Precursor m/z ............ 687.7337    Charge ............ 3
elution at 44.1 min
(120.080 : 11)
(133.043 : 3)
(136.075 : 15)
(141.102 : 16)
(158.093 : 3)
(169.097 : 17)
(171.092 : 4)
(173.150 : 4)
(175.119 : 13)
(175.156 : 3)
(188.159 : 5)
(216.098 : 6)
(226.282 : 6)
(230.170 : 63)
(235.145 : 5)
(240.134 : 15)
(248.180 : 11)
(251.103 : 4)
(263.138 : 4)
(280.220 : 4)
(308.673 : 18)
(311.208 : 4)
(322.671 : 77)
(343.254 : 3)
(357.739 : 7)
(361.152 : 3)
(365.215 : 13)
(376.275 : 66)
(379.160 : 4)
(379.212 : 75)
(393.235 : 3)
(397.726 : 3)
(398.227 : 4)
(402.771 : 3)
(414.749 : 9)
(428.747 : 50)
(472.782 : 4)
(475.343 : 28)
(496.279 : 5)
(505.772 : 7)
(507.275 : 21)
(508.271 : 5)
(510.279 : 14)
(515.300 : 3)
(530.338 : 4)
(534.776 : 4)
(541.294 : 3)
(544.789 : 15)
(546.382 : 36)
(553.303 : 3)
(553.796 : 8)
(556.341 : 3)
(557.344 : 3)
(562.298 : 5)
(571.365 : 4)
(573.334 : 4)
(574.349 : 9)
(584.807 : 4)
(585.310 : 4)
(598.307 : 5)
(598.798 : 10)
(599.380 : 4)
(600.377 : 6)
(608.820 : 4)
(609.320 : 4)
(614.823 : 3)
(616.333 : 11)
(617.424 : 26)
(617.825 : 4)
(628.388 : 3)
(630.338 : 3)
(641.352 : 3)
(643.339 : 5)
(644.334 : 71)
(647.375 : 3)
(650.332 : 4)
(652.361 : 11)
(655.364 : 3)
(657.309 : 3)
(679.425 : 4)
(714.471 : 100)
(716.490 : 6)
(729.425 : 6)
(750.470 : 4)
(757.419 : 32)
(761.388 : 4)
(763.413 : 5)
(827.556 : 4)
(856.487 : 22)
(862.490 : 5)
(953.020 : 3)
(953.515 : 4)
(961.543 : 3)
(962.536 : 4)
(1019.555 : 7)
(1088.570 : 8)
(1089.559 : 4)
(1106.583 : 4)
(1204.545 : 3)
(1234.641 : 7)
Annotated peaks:
136.075: imm. Y
141.102: internal-PA-CO
169.097: internal-PA
216.098: internal-SQ
230.170: tag ion
235.145: internal-VY-CO
240.134: internal-PAA
251.103: internal-YS
263.138: internal-VY
322.671: b3++
357.739: y5++
361.152: internal-YSQ-H2O
376.275: y1
379.160: internal-YSQ
379.212: b4++
393.235: b1
428.747: b5++
475.343: y2
507.275: b2
510.279: b6++
544.789: b7-H2O++
546.382: y3
553.796: b7++
608.820: b8-H2O++
609.320: b8-H2O++ iso1
617.424: y4
617.825: b8++
644.334: b3
714.471: y5
729.425: a4
757.419: b4
827.556: y6
856.487: b5
1019.555: b6
1088.570: b7-H2O
1089.559: b7-NH3
1106.583: b7
1234.641: b8
Possible sequences: {"(+229.16)-YNHLVYSQIPAAVK(+229.16)": 0.99}
Formula: C91[13C]8H155N21[15N]2O24
Mass error: -1.5 ppm
Explained intensity: 73%
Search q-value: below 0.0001
Protein match: E3 ubiquitin-protein ligase UBR5 (UBR5, O95071)
Protein's organism: Homo sapiens
Observed mass: 2060.179 Da
Order taken from the database: none

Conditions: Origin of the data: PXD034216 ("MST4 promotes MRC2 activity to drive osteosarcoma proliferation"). Source species: Homo sapiens. Sample conditions: strain: SaOS-2; material: osteosarcoma cells; tmt mix: MST4 overexpression and empty vector control, three replicates each. For digestion, trypsin was used. Fragment spectra were generated by HCD and measured on Orbitrap Fusion.